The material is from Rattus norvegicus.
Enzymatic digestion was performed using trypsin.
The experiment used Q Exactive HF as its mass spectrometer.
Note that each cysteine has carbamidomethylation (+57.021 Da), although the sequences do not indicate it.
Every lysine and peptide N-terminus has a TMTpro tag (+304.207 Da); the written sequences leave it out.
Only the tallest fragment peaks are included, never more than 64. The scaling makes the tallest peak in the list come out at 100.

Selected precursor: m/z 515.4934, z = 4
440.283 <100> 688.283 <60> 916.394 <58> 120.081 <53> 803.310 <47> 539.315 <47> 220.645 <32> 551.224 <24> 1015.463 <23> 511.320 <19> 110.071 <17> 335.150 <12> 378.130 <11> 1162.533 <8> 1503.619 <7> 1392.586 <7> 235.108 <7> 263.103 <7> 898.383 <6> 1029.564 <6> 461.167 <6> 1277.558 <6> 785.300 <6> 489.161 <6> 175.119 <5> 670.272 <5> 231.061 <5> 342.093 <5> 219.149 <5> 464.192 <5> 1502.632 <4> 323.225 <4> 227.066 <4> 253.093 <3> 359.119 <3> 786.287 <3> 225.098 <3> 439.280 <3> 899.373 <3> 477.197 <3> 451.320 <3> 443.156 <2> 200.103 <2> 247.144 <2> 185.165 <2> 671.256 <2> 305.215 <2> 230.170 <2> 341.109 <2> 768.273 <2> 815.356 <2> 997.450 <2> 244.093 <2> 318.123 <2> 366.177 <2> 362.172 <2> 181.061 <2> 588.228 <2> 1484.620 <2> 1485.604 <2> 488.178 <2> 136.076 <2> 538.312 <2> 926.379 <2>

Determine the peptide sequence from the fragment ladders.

Precursor (4+) at m/z 515.4934: neutral mass 2057.944 Da.

y-ion series, C-terminus onward, starting at 19.018 (water plus a proton):
y1 175.119: +156.101 = R
y2 335.150: +160.031 = C(+57.02)
y3 464.192: +129.042 = E
y4 551.224: +87.032 = S
y5 688.283: +137.059 = H
y6 803.310: +115.027 = D
y7 916.394: +113.084 = L/I
y8 1015.463: +99.069 = V
y9 1162.533: +147.070 = F
y10 1277.558: +115.025 = D
y11 1392.586: +115.028 = D
How far from the last y ion to MH+? 666.37 = a gap, not read here

Sequence with mass gaps: <gap 666.37>DDFVLDHSECR. Mass does not tell L from I, so L stands for either.

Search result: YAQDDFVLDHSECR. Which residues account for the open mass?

666.37 Da is (tmtpro)-YAQ, whose residues add up to 666.366.
The peptide's calculated mass is 2057.944 Da.

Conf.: 0.99
What each peak is: y1 (175.119) | y2 (335.150) | y3 (464.192) | y4 (551.224) | y5 (688.283) | y6 (803.310) | y7 (916.394) | y8 (1015.463) | y9 (1162.533) | y10 (1277.558) | y11 (1392.586) | b2 (539.315) | y2-17 (318.123) | y5-18 (670.272) | y5-17 (671.256) | y6-18 (785.300) | y6-17 (786.287) | y7-18 (898.383) | y7-17 (899.373) | y8-18 (997.450) | y12-18 (1502.632) | y12-17 (1503.619) | a1 (440.283) | a2 (511.320) | AQ internal (200.103) | FV-28 internal (219.149) | HS internal (225.098) | DD internal (231.061) | DF-28 internal (235.108) | QD internal (244.093) | FV internal (247.144) | DH internal (253.093) | DF internal (263.103) | QDD internal (359.119) | DFV internal (362.172) | LDH internal (366.177) | DDF internal (378.130) | DDFV internal (477.197) | imm. H (110.071) | imm. F (120.081) | imm. Y (136.076) | tag ion (305.215)